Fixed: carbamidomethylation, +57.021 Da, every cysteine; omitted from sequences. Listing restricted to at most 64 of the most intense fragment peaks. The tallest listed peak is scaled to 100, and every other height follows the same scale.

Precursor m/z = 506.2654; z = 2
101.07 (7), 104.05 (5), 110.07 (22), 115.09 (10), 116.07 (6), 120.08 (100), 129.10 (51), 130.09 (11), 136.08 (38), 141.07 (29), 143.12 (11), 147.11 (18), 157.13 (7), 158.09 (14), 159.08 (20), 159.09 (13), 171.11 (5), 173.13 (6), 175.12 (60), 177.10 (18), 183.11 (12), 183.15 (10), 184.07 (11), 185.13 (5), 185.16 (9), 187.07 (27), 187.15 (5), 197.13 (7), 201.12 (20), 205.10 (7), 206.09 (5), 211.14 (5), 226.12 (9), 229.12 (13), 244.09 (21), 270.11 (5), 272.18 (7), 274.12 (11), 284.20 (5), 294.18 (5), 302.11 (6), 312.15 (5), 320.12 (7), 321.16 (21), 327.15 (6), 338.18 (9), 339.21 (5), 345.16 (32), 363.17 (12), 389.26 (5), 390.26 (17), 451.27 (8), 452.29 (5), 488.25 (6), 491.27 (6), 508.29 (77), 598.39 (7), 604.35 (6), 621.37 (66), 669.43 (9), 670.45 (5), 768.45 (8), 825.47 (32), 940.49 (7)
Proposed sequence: ADGFLGLYR
Conf.: 99%
Mods: none; Elemental formula: C47H70N12O13; Calculated monoisotopic mass: 1010.5185 Da; Error: -2.3 ppm; Intensity explained: 56%; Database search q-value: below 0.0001; Protein's organism: Neurospora crassa
Marked peaks:
101.07 7 unknown
104.05 5 unknown
110.07 22 unknown
115.09 10 unknown
116.07 6 unknown
120.08 100 imm(F)
129.10 51 unknown
130.09 11 unknown
136.08 38 imm(Y)
141.07 29 unknown
143.12 11 internal LG-CO
147.11 18 unknown
157.13 7 unknown
158.09 14 y1-NH3
159.08 20 a2
159.09 13 unknown
171.11 5 internal LG
173.13 6 unknown
175.12 60 y1
177.10 18 internal GF-CO
183.11 12 unknown
183.15 10 unknown
184.07 11 unknown
185.13 5 unknown
185.16 9 unknown
187.07 27 b2
187.15 5 unknown
197.13 7 unknown
201.12 20 unknown
205.10 7 internal GF
206.09 5 unknown
211.14 5 unknown
226.12 9 unknown
229.12 13 unknown
244.09 21 b3
270.11 5 unknown
272.18 7 unknown
274.12 11 unknown
284.20 5 internal LGL
294.18 5 unknown
302.11 6 unknown
312.15 5 unknown
320.12 7 internal DGF
321.16 21 y2-NH3
327.15 6 unknown
338.18 9 y2
339.21 5 unknown
345.16 32 unknown
363.17 12 unknown
389.26 5 unknown
390.26 17 unknown
451.27 8 y3
452.29 5 unknown
488.25 6 unknown
491.27 6 y4-NH3
508.29 77 y4
598.39 7 unknown
604.35 6 y5-NH3
621.37 66 y5
669.43 9 unknown
670.45 5 unknown
768.45 8 y6
825.47 32 y7
940.49 7 y8

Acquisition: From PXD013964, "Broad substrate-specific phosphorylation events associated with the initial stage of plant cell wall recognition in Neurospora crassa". Taxon: Neurospora crassa. The digest was prepared with trypsin. Acquisition instrument: Q Exactive.